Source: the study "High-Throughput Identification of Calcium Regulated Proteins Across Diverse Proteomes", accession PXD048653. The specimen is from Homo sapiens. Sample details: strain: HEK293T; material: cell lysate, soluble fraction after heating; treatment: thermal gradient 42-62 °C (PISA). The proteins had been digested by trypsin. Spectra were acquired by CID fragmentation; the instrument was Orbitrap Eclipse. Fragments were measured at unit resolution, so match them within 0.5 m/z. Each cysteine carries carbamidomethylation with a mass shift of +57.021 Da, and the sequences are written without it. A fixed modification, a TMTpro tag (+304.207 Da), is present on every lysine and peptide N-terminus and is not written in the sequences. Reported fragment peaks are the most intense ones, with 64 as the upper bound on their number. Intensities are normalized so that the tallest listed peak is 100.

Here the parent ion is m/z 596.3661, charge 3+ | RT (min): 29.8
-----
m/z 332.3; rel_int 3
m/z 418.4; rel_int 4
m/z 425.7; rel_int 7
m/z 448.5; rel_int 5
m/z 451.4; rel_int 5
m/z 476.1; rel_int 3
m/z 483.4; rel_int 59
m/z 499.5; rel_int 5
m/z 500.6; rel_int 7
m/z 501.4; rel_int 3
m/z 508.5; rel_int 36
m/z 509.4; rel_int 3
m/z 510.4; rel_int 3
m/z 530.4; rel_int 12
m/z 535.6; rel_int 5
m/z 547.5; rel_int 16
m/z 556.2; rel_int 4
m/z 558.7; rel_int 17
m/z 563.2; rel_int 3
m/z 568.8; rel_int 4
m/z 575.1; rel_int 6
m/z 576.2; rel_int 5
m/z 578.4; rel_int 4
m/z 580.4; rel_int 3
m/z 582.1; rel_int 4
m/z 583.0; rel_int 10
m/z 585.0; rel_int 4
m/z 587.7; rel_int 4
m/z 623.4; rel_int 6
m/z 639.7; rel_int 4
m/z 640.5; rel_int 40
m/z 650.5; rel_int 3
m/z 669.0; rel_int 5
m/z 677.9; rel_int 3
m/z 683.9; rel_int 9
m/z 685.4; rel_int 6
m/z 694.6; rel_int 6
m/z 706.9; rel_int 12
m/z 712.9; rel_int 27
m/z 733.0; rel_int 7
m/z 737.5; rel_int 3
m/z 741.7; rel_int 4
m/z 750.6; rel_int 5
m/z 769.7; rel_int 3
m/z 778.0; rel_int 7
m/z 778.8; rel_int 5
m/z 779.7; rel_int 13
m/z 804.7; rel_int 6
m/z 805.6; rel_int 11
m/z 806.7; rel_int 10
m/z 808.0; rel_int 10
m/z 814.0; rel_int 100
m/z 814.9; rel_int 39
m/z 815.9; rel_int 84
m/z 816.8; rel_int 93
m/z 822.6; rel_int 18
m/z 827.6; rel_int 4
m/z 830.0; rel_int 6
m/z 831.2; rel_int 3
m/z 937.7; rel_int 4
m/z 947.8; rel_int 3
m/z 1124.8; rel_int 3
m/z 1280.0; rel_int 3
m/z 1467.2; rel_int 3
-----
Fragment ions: [(451.4, "y1"), (508.5, "y2"), (623.4, "y3"), (694.6, "y4"), (822.6, "y5"), (685.4, "y7^2"), (418.4, "b1"), (483.4, "b3^2"), (547.5, "b4^2"), (583.0, "b5^2"), (1280.0, "b6"), (640.5, "b6^2"), (669.0, "b7^2"), (805.6, "y5-NH3"), (947.8, "b3-H2O"), (509.4, "y2 M+1")]
Best hit: LKDQADGK
Posterior probability: 99%
PTMs: only the fixed ones | Molecular formula: C60[13C]21H138N14[15N]6O23 | Theoretical neutral mass: 1786.0770 Da | Precursor mass error: -0.3 ppm | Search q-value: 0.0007 | Protein match: Monofunctional C1-tetrahydrofolate synthase, mitochondrial (MTHFD1L, Q6UB35) | Location: 406-413 | Neutral mass: 1786.076 Da